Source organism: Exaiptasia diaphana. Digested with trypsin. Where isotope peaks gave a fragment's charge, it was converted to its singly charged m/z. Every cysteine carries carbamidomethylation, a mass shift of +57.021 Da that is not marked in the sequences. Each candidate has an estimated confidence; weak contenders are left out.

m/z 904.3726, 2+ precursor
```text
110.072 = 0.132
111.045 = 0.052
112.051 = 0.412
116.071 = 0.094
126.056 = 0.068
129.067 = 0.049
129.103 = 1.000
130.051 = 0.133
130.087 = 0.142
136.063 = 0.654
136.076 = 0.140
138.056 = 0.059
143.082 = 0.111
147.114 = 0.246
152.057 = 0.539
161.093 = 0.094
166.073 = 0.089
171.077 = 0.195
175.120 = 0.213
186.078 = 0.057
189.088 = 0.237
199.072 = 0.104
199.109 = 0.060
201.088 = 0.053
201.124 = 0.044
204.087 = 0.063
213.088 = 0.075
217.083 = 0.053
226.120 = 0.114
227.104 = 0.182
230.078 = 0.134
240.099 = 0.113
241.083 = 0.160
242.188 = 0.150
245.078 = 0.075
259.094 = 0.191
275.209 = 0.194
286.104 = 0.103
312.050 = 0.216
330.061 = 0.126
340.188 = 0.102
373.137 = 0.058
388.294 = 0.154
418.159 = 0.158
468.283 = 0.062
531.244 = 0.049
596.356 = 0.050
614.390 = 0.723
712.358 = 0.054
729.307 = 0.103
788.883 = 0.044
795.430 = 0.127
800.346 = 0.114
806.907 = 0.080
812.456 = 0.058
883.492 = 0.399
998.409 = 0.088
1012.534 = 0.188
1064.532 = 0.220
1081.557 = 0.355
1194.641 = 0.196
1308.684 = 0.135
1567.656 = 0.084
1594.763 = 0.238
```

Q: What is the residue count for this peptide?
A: The peptide is 15 residues long.

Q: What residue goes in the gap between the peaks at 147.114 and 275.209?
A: The two peaks differ by 128.095; this matches lysine (K), residue mass 128.095.

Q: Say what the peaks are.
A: 147.11 -> y1 +K, 275.21 -> y2 +K, 388.29 -> y3 +L, 614.39 -> y5 +PE, 189.09 -> b2 +ST, 418.16 -> b4 +DN, 531.24 -> b5 +L, 129.10 -> y1-H2O, 130.09 -> y1-NH3, 812.46 -> y7-H3PO4, 883.49 -> y8-H3PO4, 1012.53 -> y9-H3PO4, 171.08 -> b2-H2O, 286.10 -> b3-H2O, 729.31 -> b7-H3PO4, 800.35 -> b8-H3PO4, 161.09 -> a2, 340.19 -> int PEL, 468.28 -> int PELK

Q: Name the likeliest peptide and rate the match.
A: STDNLS[Phospho]EAS[Phospho]EPELKK (prob. 0.99)

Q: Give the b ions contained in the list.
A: b2, b4 and b5.

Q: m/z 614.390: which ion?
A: For m/z 614.390, the assignment is y5: the last 5 residues (PELKK), charge 1+.

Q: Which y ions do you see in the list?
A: y1, y2, y3 and y5.